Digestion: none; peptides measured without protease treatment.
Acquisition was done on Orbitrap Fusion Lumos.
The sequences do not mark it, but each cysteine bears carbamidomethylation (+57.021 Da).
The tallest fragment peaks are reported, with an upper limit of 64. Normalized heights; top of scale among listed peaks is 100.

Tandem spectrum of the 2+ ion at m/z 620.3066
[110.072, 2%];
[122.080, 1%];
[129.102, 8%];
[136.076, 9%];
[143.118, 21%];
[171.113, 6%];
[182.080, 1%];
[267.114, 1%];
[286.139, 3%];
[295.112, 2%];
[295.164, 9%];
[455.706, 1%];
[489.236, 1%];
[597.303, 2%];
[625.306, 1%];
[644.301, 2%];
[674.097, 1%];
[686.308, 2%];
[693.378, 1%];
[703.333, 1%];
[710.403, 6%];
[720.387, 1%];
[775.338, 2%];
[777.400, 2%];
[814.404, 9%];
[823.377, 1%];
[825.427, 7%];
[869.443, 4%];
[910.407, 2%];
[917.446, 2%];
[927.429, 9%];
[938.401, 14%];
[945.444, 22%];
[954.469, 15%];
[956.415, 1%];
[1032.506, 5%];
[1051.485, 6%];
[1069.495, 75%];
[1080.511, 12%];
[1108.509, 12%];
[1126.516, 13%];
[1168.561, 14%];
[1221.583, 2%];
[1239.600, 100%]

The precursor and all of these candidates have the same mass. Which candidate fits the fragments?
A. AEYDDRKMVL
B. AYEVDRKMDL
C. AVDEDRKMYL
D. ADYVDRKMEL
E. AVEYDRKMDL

Answer: C
b and y ions matched in the spectrum: 2 for A, 3 for B, 12 for C, 2 for D and 5 for E.

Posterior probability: 0.99
Annotation: 1239.60 = prec | 1069.50 = y8 | 945.44 = b8 | 143.12 = a2 | 954.47 = y7 | 1168.56 = y9 | 1108.51 = b9 | 1080.51 = a9 | 814.40 = b7 | 295.16 = y2 | 927.43 = b8-H2O | 136.08 = Imm-Y | 825.43 = y6 | 1051.49 = y8-H2O | 171.11 = b2 | 710.40 = y5 | 286.14 = b3 | 917.45 = a8 | 686.31 = b6 | 295.11 = int(MY) | 267.11 = int(MY-CO) | 693.38 = y5-NH3